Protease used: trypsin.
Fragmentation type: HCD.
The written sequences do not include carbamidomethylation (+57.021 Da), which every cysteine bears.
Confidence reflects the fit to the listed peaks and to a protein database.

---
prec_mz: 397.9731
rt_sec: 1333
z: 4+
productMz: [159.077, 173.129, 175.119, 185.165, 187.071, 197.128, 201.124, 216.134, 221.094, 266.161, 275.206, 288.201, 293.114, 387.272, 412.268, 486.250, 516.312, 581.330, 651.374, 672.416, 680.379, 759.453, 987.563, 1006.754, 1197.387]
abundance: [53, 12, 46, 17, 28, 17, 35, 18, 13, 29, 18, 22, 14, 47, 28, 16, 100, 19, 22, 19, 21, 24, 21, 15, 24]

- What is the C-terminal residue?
  That is lysine (K).

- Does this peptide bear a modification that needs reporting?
  None to report.

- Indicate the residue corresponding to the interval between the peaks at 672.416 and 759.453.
  The interval measures 87.037 and matches serine (S), residue mass 87.032.

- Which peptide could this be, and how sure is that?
    TGEVSKDISFLHKK (confident)

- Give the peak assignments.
  159.077  b2
275.206  y2
412.268  y3
651.374  y11++
672.416  y5
759.453  y6
987.563  y8

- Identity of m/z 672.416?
  Peak m/z 672.416 -> y5: the last 5 residues (FLHKK), charge 1+.